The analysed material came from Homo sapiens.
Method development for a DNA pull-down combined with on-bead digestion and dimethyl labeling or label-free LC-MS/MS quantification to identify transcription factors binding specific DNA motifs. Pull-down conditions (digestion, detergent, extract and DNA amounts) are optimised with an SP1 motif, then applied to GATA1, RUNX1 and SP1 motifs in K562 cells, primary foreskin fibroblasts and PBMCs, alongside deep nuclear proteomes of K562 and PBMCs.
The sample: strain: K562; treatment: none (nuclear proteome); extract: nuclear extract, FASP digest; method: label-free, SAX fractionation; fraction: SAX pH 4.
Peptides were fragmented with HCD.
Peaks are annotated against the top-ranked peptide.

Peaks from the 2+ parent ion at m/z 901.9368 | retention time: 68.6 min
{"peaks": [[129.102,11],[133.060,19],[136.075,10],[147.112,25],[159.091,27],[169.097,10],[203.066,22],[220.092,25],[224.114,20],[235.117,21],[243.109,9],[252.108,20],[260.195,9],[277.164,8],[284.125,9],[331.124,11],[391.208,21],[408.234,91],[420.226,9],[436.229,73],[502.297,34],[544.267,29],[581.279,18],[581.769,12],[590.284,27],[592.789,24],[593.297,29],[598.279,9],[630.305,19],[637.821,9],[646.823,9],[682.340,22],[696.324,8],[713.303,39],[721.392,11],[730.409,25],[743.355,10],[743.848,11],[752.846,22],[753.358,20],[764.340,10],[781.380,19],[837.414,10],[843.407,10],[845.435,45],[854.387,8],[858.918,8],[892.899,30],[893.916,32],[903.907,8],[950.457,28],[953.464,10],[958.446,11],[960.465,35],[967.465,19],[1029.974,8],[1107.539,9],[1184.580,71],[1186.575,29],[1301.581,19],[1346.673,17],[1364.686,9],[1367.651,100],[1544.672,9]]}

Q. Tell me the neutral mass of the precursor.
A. 1801.859 Da, i.e. (m/z − 1.00728) × 2.

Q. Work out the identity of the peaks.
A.
mz,ion
147.112,y1
260.195,y2
502.297,y4
730.409,y6
845.435,y7
960.465,y8
1107.539,y9
1367.651,y11
752.846,y12^2
436.229,b4
843.407,b7
958.446,b8
1186.575,b10
1301.581,b11
129.102,y1-H2O
743.848,y12-H2O^2
408.234,a4
136.075,immonium Y

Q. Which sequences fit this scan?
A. {"ALNHPYFN[Deamidated]DLDNQIK": "99%"}

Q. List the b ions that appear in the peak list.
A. b4, b7, b8, b10 and b11.